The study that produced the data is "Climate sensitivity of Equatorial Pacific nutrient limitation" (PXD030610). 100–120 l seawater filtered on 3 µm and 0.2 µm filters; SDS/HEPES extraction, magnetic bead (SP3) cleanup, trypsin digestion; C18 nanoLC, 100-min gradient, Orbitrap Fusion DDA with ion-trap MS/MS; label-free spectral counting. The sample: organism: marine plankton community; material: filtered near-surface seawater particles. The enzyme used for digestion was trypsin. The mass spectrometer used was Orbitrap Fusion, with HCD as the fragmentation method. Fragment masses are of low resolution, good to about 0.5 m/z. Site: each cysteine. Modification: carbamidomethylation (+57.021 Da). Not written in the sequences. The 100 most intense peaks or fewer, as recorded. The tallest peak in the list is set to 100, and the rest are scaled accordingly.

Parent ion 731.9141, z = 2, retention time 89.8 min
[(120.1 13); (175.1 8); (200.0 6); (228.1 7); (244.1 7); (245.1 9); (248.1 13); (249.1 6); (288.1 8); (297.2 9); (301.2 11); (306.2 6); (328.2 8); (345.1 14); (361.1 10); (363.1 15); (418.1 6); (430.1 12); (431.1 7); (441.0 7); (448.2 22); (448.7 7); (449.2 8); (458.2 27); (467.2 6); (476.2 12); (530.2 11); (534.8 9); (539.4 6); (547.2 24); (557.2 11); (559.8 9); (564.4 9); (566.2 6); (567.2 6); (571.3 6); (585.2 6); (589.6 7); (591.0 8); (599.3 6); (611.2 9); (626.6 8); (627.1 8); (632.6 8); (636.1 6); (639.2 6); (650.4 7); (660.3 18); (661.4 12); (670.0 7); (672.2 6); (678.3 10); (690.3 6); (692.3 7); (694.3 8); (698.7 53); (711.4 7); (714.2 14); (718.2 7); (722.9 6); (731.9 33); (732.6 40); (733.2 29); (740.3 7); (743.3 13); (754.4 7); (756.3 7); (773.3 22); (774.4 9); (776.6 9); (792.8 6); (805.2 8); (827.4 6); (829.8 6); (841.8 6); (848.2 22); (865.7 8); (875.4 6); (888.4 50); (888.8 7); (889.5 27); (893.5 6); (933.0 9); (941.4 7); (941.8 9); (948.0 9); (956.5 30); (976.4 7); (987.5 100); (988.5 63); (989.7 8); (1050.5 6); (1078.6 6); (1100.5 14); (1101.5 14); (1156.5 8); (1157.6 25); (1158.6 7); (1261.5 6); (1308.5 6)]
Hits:
1. GTFGIVDILADITK (fairly confident)
2. GTFGIVDILADLTK (doubtful)
Leucine and isoleucine cannot be told apart here.
Mass error: +3.9 ppm
Bonds covered: 9 of 13
Neutral mass: 1461.814 Da
Fragment assignments, assuming the first: 248.1 -> y(2), 361.1 -> y(3), 547.2 -> y(5), 660.3 -> y(6), 773.3 -> y(7), 888.4 -> y(8), 987.5 -> y(9), 1100.5 -> y(10), 1157.6 -> y(11), 363.1 -> b(4), 690.3 -> b(7), 530.2 -> y(5)-17, 756.3 -> y(7)-17, 288.1 -> b(3)-18, 345.1 -> b(4)-18, 557.2 -> b(6)-18, 672.2 -> b(7)-18, 448.2 -> a(5), 458.2 -> b(5)-18 or y(4)-18, 476.2 -> y(4) or b(5), 722.9 -> parent-18(2+), 120.1 -> immonium F, 774.4 -> y(7) iso1, 988.5 -> y(9) iso1, 1158.6 -> y(11) iso1